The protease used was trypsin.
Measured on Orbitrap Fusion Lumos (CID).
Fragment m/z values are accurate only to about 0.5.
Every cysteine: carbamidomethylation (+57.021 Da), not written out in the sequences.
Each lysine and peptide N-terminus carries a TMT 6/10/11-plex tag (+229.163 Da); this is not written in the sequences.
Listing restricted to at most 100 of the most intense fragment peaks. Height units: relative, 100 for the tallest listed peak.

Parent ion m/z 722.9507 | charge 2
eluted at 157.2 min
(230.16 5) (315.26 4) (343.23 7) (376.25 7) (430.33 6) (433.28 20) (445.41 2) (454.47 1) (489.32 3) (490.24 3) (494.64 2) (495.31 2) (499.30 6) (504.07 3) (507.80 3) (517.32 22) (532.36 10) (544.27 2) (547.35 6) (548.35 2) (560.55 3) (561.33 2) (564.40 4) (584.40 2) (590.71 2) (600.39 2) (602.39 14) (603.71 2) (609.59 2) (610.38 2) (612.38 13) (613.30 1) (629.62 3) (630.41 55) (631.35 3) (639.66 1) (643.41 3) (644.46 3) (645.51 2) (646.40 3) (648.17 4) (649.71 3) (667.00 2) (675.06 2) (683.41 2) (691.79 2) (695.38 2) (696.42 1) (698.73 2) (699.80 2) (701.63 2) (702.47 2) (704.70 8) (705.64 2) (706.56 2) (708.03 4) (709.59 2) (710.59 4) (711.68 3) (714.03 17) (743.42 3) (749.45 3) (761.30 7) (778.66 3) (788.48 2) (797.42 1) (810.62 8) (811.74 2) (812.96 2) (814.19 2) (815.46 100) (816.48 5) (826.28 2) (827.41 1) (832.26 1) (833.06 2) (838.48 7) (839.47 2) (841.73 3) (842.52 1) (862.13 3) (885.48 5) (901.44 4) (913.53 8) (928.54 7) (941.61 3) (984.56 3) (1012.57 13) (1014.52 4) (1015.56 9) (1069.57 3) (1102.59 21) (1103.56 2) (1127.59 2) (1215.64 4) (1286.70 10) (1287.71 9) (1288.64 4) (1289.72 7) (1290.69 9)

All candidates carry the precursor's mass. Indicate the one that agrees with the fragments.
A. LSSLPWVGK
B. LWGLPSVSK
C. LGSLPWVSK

Answer: A (LSSLPWVGK). Tally of matched b and y ions: 14 for A, 7 for B and 5 for C.

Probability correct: 0.99
Identified fragments: 315.26 a1; 343.23 b1; 376.25 y1; 430.33 b2; 433.28 y2; 489.32 a3; 499.30 b3-H2O; 517.32 b3; 532.36 y3; 602.39 a4; 612.38 b4-H2O; 613.30 b4-H2O M+1; 630.41 b4; 631.35 b4 M+1; 714.03 p-H2O++; 815.46 y5; 816.48 y5 M+1; 885.48 a6; 913.53 b6; 928.54 y6; 984.56 a7; 1012.57 b7; 1015.56 y7; 1069.57 b8; 1102.59 y8; 1103.56 y8 M+1